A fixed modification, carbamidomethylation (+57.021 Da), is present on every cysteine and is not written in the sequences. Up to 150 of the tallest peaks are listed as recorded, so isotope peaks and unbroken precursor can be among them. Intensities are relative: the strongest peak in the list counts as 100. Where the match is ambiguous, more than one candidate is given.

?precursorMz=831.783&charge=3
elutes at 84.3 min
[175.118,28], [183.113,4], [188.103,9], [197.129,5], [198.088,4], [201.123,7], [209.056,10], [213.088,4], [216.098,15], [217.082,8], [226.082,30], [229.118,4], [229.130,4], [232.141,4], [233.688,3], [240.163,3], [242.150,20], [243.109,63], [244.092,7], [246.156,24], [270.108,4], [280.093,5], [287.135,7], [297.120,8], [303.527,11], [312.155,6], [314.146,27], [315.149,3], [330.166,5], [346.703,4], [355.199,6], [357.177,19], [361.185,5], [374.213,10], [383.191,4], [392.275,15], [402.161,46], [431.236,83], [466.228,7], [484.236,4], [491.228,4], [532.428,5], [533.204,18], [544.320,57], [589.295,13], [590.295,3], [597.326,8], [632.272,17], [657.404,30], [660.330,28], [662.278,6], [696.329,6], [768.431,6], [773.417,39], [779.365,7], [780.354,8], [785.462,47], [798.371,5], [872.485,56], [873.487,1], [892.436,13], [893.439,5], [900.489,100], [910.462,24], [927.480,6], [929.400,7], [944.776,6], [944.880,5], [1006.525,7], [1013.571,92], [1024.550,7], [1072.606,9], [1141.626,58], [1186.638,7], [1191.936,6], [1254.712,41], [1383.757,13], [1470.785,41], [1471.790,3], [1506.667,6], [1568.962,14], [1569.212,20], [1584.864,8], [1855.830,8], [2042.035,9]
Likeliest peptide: NQAPDGLTLLSELQLDQLLGQAR (99%)
Elemental formula: C107H181N31O37; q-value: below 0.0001; Organism: Schistosoma mansoni; Precursor neutral mass: 2492.327 Da; Order not shown by the fragments: N1-Q2, P4-L7, T8-L9
What each peak is:
y1: 175.118
LS-H2O internal: 183.113
LS internal: 201.123
PD internal: 213.088
DQ-CO internal: 216.098
SE internal: 217.082
b2-NH3: 226.082
LD internal: 229.118
y2-NH3: 229.130
LQ internal: 242.150
b2: 243.109
DQ internal: 244.092
y2: 246.156
PDG internal: 270.108
b3-NH3: 297.120
LSE-H2O internal: 312.155
b3: 314.146
b3 13C: 315.149
LSE internal: 330.166
QLD internal: 357.177
y3: 374.213
PDGL internal: 383.191
y4: 431.236
PDGLT internal: 484.236
y5: 544.320
PDGLTL internal: 597.326
y6: 657.404
b7: 696.329
y7-NH3: 768.431
b8-H2O: 779.365
b8-NH3: 780.354
y7: 785.462
y8: 900.489
b9: 910.462
b10-NH3: 1006.525
y9: 1013.571
y10: 1141.626
y11: 1254.712
y12: 1383.757
y13: 1470.785
y13 13C: 1471.790

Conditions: Derived from Schistosoma mansoni. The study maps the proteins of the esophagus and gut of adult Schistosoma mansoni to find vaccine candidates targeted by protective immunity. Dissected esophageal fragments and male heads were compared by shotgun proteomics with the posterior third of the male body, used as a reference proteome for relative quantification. Recorded for this sample: material: esophageal fragment; time: adult, 45 days after mouse infection. Protein digestion was performed with trypsin.